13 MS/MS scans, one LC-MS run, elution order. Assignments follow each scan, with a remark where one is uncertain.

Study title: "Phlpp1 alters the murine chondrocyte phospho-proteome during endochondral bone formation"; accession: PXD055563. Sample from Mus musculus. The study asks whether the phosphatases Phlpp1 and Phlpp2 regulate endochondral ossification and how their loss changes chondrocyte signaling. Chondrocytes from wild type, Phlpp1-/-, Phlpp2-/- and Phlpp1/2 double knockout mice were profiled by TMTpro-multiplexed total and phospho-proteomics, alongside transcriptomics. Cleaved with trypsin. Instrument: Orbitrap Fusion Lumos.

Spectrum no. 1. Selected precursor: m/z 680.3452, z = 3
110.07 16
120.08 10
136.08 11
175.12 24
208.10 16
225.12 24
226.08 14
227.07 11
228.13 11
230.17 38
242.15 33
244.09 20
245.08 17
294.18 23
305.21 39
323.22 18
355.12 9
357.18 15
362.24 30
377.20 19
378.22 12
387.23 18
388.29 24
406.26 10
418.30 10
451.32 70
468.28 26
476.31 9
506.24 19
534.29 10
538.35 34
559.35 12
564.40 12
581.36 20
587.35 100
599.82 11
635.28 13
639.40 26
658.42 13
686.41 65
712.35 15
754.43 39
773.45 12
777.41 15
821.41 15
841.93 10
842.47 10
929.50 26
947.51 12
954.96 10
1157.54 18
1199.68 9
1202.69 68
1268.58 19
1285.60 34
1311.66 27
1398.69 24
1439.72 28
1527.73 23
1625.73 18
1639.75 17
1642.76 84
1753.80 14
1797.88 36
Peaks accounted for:
175.12 → y_1
225.12 → b_2-NH3
242.15 → b_2
305.21 → whole tag
357.18 → b_3
377.20 → y_3
506.24 → y_4
534.29 → y_6^2
599.82 → y_7^2
635.28 → y_5
712.35 → y_9-NH3^2
777.41 → y_10^2
841.93 → y_11^2
954.96 → y_13-NH3^2
1797.88 → y_12
Ranked matches:
1. LQDEIQNMK[TMTpro]EEMAR, almost certain
Elemental formula: C78[13C]7H144N22[15N]2O29S2
Bonds covered: 9 of 13

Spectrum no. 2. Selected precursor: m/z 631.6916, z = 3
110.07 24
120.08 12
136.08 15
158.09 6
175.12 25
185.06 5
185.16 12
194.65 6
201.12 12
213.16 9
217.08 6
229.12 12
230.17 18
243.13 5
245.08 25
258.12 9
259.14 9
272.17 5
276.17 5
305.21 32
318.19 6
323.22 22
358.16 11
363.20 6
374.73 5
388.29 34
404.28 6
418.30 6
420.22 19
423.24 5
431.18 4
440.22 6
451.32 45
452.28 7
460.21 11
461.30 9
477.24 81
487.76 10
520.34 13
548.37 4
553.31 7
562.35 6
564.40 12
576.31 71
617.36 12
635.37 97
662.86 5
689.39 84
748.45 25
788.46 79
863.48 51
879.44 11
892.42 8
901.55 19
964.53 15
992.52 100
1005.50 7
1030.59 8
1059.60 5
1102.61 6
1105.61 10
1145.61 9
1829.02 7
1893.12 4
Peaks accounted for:
158.09 → y_1-NH3
175.12 → y_1
185.16 → int IV-CO
201.12 → int DI-CO
213.16 → int IV
217.08 → int DE-CO
229.12 → int DI
243.13 → int EI
245.08 → int DE
259.14 → y_2-NH3
276.17 → y_2
305.21 → whole tag
318.19 → b_3^2
358.16 → int IDE
363.20 → y_3
374.73 → b_4^2
420.22 → y_4
423.24 → b_5-H2O^2
431.18 → int SDID
460.21 → y_5-NH3
477.24 → y_5
487.76 → b_6-H2O^2
520.34 → b_2
553.31 → b_7^2
576.31 → y_6
617.36 → b_3-H2O
635.37 → b_3
689.39 → y_7
748.45 → b_4
788.46 → y_8
863.48 → b_5
901.55 → y_9
964.53 → a_6
992.52 → b_6
1030.59 → y_10
1105.61 → b_7
1145.61 → y_11
Ranked matches:
1. K[TMTpro]SDIDEIVLVGGSTR, highly likely
Elemental formula: C75[13C]7H142N20[15N]2O28
Bonds covered: 13 of 14

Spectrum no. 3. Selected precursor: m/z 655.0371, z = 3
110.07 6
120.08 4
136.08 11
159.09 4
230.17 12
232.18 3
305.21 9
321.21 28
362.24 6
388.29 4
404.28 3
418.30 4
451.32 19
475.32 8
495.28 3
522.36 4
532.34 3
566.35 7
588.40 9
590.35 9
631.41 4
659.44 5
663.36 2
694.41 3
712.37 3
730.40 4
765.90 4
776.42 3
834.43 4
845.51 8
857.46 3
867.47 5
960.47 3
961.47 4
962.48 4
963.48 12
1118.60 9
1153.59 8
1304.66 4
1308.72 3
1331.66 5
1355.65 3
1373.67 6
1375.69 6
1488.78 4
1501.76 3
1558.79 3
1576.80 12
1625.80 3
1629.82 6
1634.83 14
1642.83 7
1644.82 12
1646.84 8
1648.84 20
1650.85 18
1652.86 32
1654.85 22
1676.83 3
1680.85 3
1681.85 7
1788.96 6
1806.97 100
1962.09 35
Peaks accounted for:
305.21 → whole tag
362.24 → b_1
451.32 → y_1
475.32 → b_2
522.36 → y_2
588.40 → b_3
659.44 → b_4
845.51 → b_6
1118.60 → y_8
1304.66 → y_10
1375.69 → y_11
1488.78 → y_12
Ranked matches:
1. [TMTpro]-GILAADESTGSIAK[TMTpro] and a sodium ion in place of a proton (+21.982 Da), position not fixed by the fragments, about even

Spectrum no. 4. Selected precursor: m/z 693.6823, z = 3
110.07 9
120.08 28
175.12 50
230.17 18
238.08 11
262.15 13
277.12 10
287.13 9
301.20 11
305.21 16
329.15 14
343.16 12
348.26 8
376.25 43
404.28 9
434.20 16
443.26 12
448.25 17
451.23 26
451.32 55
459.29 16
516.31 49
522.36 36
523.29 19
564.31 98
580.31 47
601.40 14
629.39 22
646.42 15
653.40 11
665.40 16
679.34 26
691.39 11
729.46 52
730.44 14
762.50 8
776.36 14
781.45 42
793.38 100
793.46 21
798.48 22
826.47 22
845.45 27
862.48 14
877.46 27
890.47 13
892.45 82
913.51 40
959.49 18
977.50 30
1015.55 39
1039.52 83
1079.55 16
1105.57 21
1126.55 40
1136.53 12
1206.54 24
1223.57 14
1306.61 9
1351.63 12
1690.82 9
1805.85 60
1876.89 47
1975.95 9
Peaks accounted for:
120.08 → imm(F)
175.12 → y_1
305.21 → whole tag
434.20 → y_3-NH3
451.23 → y_3
564.31 → y_4
1039.52 → precursor^2
1126.55 → b_8
Ranked matches:
1. [TMTpro]-FEDGSGQTRTMLEFR at M+1, less likely
2. [TMTpro]-VTGEADVEFATHEEAVA, less likely
More than one peptide fits the precursor and some of the fragments.

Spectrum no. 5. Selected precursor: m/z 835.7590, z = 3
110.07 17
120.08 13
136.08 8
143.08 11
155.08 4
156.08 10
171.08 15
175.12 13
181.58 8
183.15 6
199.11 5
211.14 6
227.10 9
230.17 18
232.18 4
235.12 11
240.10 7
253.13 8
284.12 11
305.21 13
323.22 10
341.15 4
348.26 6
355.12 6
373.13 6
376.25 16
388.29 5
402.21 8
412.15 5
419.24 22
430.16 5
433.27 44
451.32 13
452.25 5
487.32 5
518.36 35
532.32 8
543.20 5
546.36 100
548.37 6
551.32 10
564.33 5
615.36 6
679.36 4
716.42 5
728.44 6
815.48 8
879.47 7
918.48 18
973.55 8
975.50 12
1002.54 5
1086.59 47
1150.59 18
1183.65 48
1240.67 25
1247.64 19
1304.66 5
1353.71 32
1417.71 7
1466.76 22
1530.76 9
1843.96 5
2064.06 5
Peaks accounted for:
120.08 → imm(F)
143.08 → int P[Oxidation]G-CO
155.08 → int GP
171.08 → int P[Oxidation]G
175.12 → y_1
183.15 → int LP-CO
199.11 → int P[Oxidation]P[Oxidation]-CO
211.14 → int LP
227.10 → int P[Oxidation]P[Oxidation]
284.12 → int GP[Oxidation]P[Oxidation]
305.21 → whole tag
341.15 → int GP[Oxidation]P[Oxidation]G
348.26 → a_1
373.13 → int P[Oxidation]GSD
376.25 → b_1
402.21 → y_3-NH3
419.24 → y_3
430.16 → int P[Oxidation]GSDG
433.27 → b_2
518.36 → a_3
532.32 → y_4
543.20 → int P[Oxidation]GSDGP[Oxidation]
546.36 → b_3
615.36 → y_5-CH4SO
679.36 → y_5
716.42 → b_5
728.44 → y_6-CH4SO
815.48 → y_7-CH4SO
879.47 → y_7
918.48 → b_7
973.55 → y_9-CH4SO
975.50 → b_8
1086.59 → y_10-CH4SO
1150.59 → y_10
1183.65 → y_11-CH4SO
1240.67 → y_12-CH4SO
1247.64 → y_11
1304.66 → y_12
1353.71 → y_13-CH4SO
1417.71 → y_13
1466.76 → y_14-CH4SO
1530.76 → y_14
Ranked matches:
1. [TMTpro]-AGLP[Oxidation]GSDGP[Oxidation]P[Oxidation]GPP[Oxidation]GTSLM[Oxidation]LPFR, more likely than not

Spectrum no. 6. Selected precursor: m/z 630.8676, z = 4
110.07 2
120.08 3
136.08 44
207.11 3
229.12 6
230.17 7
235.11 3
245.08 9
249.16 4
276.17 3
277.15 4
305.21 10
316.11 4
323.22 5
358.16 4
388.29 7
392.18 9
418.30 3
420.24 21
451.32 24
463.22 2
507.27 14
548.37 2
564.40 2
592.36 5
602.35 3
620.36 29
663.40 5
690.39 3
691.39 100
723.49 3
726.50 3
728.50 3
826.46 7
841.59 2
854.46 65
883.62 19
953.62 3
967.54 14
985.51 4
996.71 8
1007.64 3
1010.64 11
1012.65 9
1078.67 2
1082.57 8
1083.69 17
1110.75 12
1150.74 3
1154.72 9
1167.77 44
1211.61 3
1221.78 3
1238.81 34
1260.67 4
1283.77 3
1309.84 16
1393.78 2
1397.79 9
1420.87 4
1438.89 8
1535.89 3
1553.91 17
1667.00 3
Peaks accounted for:
136.08 → imm(Y)
207.11 → int AY-CO
229.12 → int LD
235.11 → int AY
245.08 → int DE
249.16 → int YL-CO
277.15 → int YL
305.21 → whole tag
316.11 → int DEA
358.16 → int LDE
392.18 → int YLD
420.24 → b_1
451.32 → y_1
463.22 → int AYLD
507.27 → b_2
592.36 → a_3
602.35 → b_3-H2O
620.36 → b_3
663.40 → a_4
691.39 → b_4
826.46 → a_5
854.46 → b_5
883.62 → y_2
967.54 → b_6
996.71 → y_3
1082.57 → b_7
1110.75 → y_4
1150.74 → y_5-NH3
1167.77 → y_5
1211.61 → b_8
1221.78 → y_6-NH3
1238.81 → y_6
1309.84 → y_7
1420.87 → y_8-H2O
1438.89 → y_8
1535.89 → y_9-H2O
1553.91 → y_9
1667.00 → y_10
Ranked matches:
1. [TMTpro]-N[Deamidated]SIAYLDEAAGNLK[TMTpro]K[TMTpro], almost certain
Elemental formula: C94[13C]21H189N21[15N]6O34
Bonds covered: 14 of 14

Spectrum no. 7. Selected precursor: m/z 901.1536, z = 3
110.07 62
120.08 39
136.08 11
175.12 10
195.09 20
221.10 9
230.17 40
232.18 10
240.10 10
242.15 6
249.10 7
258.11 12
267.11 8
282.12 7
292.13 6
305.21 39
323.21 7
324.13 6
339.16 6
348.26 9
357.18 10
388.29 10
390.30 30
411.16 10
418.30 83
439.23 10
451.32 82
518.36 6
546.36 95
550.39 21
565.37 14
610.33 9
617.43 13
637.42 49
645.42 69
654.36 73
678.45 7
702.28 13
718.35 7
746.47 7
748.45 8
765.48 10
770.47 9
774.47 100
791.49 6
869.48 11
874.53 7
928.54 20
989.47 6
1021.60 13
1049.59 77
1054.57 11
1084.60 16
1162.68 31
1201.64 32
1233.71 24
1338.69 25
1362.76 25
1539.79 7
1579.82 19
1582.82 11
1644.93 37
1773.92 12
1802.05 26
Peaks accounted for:
110.07 → imm(H)
120.08 → imm(F)
136.08 → imm(Y)
195.09 → int HG
240.10 → int EQ-H2O
249.10 → int EH-H2O
258.11 → int EQ
267.11 → int EH
282.12 → int HGS
292.13 → int YQ
305.21 → whole tag
324.13 → int EHG
339.16 → int QVE-H2O
357.18 → int QVE
390.30 → a_1
411.16 → int EHGS
418.30 → b_1
451.32 → y_1
518.36 → a_2
546.36 → b_2
550.39 → y_2
617.43 → a_3
637.42 → y_3
645.42 → b_3
746.47 → a_4
748.45 → y_4-NH3
765.48 → y_4
774.47 → b_4
928.54 → y_5
1021.60 → a_6
1049.59 → b_6
1162.68 → b_7
1201.64 → y_8
1233.71 → b_8
1338.69 → y_9
1362.76 → b_9
Ranked matches:
1. [TMTpro]-LQVEQFLAEHGSEYQSVK[TMTpro] at M+1, almost certain
Elemental formula: C109[13C]14H192N26[15N]4O37
Bonds covered: 14 of 17

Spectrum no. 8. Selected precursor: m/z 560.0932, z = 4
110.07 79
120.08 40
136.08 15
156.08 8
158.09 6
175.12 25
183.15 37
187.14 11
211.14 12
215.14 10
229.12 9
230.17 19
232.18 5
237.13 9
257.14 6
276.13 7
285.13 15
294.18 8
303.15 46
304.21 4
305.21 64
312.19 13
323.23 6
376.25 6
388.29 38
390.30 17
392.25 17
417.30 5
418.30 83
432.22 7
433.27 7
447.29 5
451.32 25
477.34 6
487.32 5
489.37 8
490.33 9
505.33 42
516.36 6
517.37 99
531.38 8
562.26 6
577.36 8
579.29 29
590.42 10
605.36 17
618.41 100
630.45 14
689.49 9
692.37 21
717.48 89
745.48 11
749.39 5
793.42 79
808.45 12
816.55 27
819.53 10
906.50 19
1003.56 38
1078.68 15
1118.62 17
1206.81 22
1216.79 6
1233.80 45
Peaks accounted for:
120.08 → imm(F)
158.09 → y_1-NH3
175.12 → y_1
294.18 → int PIT-H2O
305.21 → whole tag
312.19 → int PIT
390.30 → a_1
418.30 → b_1
432.22 → y_3
489.37 → a_2
517.37 → b_2
562.26 → y_4-NH3
579.29 → y_4
605.36 → int N[Deamidated]GK[TMTpro]
630.45 → b_3
692.37 → y_5
717.48 → a_4
745.48 → b_4
793.42 → y_6
906.50 → y_7
1003.56 → y_8
1216.79 → b_6-H2O
Ranked matches:
1. [TMTpro]-LVIN[Deamidated]GK[TMTpro]PITIFQER, almost certain
Elemental formula: C91[13C]14H175N21[15N]4O27
Bonds covered: 11 of 13

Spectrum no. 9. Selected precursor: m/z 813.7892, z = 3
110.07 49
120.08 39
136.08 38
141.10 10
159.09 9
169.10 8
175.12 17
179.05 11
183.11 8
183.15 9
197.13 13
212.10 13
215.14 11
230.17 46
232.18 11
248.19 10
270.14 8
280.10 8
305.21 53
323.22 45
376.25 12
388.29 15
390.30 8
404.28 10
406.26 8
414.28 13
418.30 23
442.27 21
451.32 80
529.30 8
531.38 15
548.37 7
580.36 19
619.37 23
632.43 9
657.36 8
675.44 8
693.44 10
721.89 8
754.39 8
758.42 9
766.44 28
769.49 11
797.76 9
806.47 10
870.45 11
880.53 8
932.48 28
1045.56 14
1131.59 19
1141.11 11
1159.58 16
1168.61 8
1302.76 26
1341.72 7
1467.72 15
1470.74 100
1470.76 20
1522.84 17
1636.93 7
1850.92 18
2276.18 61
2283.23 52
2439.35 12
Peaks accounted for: none
Ranked matches: unassigned

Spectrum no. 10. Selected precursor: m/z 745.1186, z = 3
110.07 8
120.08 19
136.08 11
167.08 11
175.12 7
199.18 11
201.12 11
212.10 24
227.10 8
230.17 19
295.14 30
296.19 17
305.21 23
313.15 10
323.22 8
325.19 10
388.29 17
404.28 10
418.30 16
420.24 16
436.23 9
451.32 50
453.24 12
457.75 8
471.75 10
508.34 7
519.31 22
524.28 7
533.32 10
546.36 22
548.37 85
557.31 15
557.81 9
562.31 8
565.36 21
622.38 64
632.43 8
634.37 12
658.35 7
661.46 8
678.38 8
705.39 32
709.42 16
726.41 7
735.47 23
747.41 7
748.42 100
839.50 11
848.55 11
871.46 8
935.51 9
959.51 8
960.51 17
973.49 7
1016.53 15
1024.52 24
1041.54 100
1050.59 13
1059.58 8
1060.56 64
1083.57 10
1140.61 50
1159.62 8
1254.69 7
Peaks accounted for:
295.14 → int TNP-H2O
305.21 → whole tag
313.15 → int TNP
420.24 → b_1
451.32 → y_1
533.32 → b_2
565.36 → y_2
622.38 → y_3
634.37 → b_3
735.47 → y_4
748.42 → b_4
848.55 → y_5
959.51 → b_6
1060.56 → b_7
1159.62 → b_8
1254.69 → b_9-H2O
Ranked matches:
1. [TMTpro]-N[Deamidated]LTNPNTVIILIGNK[TMTpro], almost certain
Elemental formula: C88[13C]14H175N21[15N]4O29
Bonds covered: 12 of 14

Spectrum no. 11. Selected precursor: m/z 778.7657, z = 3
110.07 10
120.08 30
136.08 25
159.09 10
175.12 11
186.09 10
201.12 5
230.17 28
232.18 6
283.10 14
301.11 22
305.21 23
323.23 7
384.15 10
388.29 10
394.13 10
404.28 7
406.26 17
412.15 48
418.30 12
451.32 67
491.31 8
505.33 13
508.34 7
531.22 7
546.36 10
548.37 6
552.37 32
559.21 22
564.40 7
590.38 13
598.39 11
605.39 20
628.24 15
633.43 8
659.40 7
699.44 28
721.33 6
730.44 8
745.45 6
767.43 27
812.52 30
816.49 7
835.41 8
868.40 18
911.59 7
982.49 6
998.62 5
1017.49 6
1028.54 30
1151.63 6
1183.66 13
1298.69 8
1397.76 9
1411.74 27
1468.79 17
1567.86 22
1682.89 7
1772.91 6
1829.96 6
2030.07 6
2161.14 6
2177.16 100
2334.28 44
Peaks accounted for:
120.08 → imm(F)
305.21 → whole tag
406.26 → b_1
451.32 → y_1
491.31 → y_2-NH3
505.33 → b_2
508.34 → y_2
605.39 → y_3
767.43 → b_4
1151.63 → b_8
1183.66 → y_8
1298.69 → y_9
1397.76 → y_10
1468.79 → y_11
1567.86 → y_12
1682.89 → y_13
1829.96 → y_14
2334.28 → precursor
Ranked matches:
1. [TMTpro]-TVFDVAVDELSLNPGK[TMTpro] with a sodium ion in place of a proton (+21.982 Da); the site is not settled, highly likely

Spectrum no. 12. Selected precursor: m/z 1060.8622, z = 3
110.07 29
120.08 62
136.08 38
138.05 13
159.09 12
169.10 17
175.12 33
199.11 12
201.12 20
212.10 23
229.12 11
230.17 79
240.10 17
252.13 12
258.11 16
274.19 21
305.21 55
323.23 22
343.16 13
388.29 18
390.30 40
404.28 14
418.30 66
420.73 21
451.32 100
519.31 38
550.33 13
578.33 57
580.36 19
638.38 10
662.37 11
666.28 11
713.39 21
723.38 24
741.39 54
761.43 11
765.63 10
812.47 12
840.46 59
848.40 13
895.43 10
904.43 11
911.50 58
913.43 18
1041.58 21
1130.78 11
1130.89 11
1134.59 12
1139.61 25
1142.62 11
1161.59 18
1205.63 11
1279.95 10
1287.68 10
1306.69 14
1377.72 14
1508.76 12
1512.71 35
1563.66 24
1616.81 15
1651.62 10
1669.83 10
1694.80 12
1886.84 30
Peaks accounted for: none
Ranked matches: unassigned

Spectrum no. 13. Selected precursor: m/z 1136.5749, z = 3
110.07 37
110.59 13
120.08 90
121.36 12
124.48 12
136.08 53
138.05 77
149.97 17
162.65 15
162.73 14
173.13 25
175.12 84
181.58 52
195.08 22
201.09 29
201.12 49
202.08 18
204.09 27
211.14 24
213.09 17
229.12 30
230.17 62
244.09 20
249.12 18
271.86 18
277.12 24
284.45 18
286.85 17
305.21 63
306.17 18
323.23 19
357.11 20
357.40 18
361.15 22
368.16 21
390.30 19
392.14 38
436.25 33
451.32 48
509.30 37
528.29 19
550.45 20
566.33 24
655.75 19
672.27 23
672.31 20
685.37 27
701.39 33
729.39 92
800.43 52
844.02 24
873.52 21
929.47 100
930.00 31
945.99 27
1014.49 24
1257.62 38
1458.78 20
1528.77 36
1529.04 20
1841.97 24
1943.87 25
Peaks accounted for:
120.08 → imm(F)
136.08 → imm(Y)
175.12 → y_1
305.21 → whole tag
368.16 → int FGY
392.14 → int FED
509.30 → b_2
566.33 → b_3
685.37 → y_6-NH3
701.39 → a_4
729.39 → b_4
800.43 → b_5
929.47 → b_6
930.00 → y_17^2
1257.62 → y_11-NH3
1458.78 → y_13
1528.77 → y_14-NH3
1841.97 → y_17-NH3
Ranked matches:
1. [TMTpro]-GFGYAEFEDLDSLLSALSLNEESLGNRR at M+1, highly likely
Elemental formula: C143[13C]7H233N37[15N]2O51
Bonds covered: 8 of 27